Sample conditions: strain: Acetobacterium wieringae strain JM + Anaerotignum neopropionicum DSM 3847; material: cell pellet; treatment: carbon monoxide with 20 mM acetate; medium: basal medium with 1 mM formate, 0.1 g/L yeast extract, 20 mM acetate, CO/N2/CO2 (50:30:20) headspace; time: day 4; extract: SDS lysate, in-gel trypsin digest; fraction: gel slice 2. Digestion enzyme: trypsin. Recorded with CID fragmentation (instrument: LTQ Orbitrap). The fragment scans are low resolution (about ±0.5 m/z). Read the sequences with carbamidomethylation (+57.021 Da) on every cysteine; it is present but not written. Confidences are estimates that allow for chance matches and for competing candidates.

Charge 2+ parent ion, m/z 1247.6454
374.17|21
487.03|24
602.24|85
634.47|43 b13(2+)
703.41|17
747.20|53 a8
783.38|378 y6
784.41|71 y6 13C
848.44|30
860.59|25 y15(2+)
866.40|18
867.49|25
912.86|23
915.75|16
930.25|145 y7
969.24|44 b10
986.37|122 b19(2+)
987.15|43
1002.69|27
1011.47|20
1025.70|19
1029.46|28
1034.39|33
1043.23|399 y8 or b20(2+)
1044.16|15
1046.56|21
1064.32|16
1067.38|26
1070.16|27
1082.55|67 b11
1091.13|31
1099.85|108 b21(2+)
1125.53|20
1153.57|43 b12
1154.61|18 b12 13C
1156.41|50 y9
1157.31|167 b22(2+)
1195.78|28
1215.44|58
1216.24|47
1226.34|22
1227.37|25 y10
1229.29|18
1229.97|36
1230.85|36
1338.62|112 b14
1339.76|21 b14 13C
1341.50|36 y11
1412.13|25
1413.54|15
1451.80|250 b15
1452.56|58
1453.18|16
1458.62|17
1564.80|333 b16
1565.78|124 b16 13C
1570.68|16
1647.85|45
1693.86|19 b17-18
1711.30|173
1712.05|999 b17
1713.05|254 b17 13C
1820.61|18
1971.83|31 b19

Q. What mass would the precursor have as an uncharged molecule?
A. The expression (m/z − 1.00728) × 2 evaluates to 2493.276 Da.

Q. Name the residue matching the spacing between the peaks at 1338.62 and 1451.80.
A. gap=113.18; residue=leucine or isoleucine (L/I); residue mass=113.08

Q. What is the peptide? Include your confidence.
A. IGGEFGITHGLANAILM(ox)PYIIDY (very strong, 99%)

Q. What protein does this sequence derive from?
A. Iron-containing alcohol dehydrogenase (FXB42_01820, A0A5D0WWM4, Acetobacterium wieringae), residues 268 to 290.